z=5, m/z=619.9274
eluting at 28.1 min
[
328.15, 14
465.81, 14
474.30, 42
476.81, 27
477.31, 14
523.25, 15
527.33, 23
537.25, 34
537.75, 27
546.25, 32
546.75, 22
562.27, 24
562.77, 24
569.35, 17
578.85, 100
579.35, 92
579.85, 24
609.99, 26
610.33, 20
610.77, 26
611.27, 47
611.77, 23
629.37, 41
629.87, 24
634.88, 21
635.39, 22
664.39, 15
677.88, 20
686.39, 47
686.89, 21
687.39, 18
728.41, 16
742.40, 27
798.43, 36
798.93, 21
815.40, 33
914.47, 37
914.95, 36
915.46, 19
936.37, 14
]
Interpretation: KMITPEDVKLLPDDENTPEKRAEKIW (90%)
Molecular formula: C137H223N35O44S
Calculated monoisotopic mass: 3094.6009 Da
Mass error: -0.1 ppm
Intensity explained: 27%
Bonds covered: 7 of 25
Protein match: Recoverin (RCVRN, P35243)
Observed mass: 3094.601 Da
Ions assigned: 465.81 [y7++]; 474.30 [b4]; 610.33 [y15+++]; 629.37 [y10++ or y5-NH3]; 634.88 [b11++]; 686.39 [y11++]; 728.41 [y18+++]; 798.43 [b14++]; 815.40 [b7]; 914.47 [b8 or y15++]

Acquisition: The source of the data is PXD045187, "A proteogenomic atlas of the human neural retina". The sample is from Homo sapiens. Sample details: material: neural retina; clinical group: healthy (no visual impairment). Digestion enzyme: chymotrypsin. Note that the instrument was timsTOF Pro 2. Fragments were measured at unit resolution, so match them within 0.5 m/z.